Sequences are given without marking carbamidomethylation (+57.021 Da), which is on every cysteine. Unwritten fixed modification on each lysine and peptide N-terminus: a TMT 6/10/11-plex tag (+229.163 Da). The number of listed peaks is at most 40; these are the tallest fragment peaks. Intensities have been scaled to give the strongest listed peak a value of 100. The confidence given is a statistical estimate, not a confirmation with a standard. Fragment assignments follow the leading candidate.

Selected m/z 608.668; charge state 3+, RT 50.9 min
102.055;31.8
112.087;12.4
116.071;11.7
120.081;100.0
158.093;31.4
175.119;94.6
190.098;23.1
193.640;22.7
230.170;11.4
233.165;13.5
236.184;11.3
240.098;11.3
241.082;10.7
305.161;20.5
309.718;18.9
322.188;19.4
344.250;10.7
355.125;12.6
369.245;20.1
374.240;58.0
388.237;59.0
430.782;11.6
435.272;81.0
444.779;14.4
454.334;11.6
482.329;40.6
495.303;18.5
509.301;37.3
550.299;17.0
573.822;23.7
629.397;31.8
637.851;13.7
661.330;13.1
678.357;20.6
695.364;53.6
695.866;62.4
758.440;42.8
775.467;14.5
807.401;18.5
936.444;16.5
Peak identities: 175.119 -> y1 +R, 322.188 -> y2 +F, 435.272 -> y3 +L, 550.299 -> y4 +D, 678.357 -> y5 +Q, 807.401 -> y6 +E, 936.444 -> y7 +E, 193.640 -> b1++ +R, 775.467 -> b4 +LFE, 388.237 -> b4++, 444.779 -> b5++ +L, 509.301 -> b6++ +E, 573.822 -> b7++ +E, 637.851 -> b8++ +Q, 695.364 -> b9++ +D, 158.093 -> y1-NH3, 305.161 -> y2-NH3, 661.330 -> y5-NH3, 482.329 -> b2-NH3, 629.397 -> b3-NH3, 758.440 -> b4-NH3, 102.055 -> imm E, 112.087 -> imm R-NH3, 120.081 -> imm F, 230.170 -> cleaved tag, 695.866 -> b9++ 13C
Possible peptides: {"RLFELEEQDLFR": "near certain"}
Modifications: only the fixed ones; Calculated mass: 1822.9780 Da; Share of listed intensity explained: 79%; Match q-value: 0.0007; Protein match: EH domain-containing protein 2 (Ehd2, Q8BH64); Position in protein: 269-280; Protein's organism: Mus musculus; Residues the ladder does not order: L2-E4

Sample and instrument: The specimen is from Mus musculus. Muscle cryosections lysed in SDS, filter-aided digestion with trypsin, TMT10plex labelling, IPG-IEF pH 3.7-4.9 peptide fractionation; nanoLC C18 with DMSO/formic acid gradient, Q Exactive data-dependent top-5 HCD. Experimental condition: strain: C57BL/6 background; material: tibialis anterior muscle; health: mixed: healthy and Duchenne muscular dystrophy models; time: 80 weeks of age; multiplexed genotypes: wild type, mdx, mdx52 (3 mice each); fraction: IEF fraction 47. Proteolysis was carried out with trypsin. Instrument: Q Exactive (fragmentation by HCD).